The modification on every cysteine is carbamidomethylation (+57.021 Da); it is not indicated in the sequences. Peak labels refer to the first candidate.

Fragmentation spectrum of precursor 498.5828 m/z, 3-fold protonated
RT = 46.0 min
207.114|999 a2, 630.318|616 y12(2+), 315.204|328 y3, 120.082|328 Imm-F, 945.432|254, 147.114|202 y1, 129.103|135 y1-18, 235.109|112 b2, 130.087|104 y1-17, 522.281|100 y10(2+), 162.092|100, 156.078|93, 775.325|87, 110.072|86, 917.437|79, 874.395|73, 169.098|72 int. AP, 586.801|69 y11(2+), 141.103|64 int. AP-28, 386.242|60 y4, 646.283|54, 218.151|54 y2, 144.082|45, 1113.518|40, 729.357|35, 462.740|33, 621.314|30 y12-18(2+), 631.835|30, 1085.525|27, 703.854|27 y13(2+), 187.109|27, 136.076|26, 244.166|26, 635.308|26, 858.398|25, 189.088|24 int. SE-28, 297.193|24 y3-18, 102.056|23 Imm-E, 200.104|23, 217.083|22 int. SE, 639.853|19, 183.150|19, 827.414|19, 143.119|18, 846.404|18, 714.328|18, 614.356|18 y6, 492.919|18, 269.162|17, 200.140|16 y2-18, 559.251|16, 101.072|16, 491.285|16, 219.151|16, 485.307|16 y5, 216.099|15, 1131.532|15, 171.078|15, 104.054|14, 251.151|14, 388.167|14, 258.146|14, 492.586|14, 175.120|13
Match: SFSESRADEVAPAK (very high, 99%)
Modifications: none; Calculated mass: 1492.7158 Da; Intensity explained: 69%; Bonds covered: 10 of 13; From protein: ATP-citrate synthase (ACLY, P53396); Measured neutral mass: 1492.727 Da

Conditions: The sample under study is from Homo sapiens. Conditions of this sample: method: Q Exactive, LC-MS/MS. Method used for fragmentation: HCD.